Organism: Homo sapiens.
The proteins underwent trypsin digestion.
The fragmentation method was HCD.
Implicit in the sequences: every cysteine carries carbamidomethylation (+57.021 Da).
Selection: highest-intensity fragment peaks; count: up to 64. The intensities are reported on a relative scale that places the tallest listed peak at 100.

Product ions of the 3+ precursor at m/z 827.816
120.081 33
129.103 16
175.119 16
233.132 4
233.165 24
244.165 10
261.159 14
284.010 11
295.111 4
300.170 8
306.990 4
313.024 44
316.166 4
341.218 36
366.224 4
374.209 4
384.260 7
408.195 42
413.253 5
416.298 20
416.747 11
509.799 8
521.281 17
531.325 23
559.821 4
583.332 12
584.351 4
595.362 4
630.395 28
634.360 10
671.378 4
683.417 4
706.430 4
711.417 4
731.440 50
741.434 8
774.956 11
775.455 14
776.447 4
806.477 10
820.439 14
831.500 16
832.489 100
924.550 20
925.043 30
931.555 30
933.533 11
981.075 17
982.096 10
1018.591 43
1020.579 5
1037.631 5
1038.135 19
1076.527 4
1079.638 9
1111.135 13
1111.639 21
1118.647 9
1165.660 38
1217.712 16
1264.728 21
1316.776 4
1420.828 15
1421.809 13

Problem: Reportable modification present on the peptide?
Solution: Yes, list oxidation on M3.

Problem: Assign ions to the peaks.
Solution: y1 +R = 175.119, y3 +LK = 416.298, y4 +D = 531.325, y5 +V = 630.395, y6 +T = 731.440, y6++ = 366.224, y7 +T = 832.489, y7++ = 416.747, y8 +V = 931.555, y9 +S = 1018.591, y9++ = 509.799, y10 +F = 1165.660, y10++ = 583.332, y11 +V = 1264.728, y13 +GV = 1420.828, y14++ +K = 774.956, y15++ +L = 831.500, y16++ +W = 924.550, y17++ +L = 981.075, y18++ +I = 1037.631, y19++ +M[Oxidation] = 1111.135, b2 +LF = 261.159, b3 +M[Oxidation] = 408.195, b4 +I = 521.281, b5 +L = 634.360, b6 +W = 820.439, b7 +L = 933.533, b9 +KG = 1118.647, b9++ = 559.821, b10 +V = 1217.712, b11 +V = 1316.776, a2 = 233.165, precursor-CH4SO+++ = 806.477, internal FM[Oxidation] = 295.111, internal LW = 300.170, internal M[Oxidation]IL = 374.209, internal KGVV = 384.260, internal ILW = 413.253, imm. F = 120.081, y14++ isotope = 775.455, y19++ isotope = 1111.639

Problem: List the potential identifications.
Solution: LFM[Oxidation]ILWLKGVVFSVTTVDLKR
Assignment confidence: 99%

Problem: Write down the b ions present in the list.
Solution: b2, b3, b4, b5, b6, b7, b9, b10 and b11.

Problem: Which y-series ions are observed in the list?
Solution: y1, y3, y4, y5, y6, y7, y8, y9, y10, y11, y13, y14, y15, y16, y17, y18 and y19.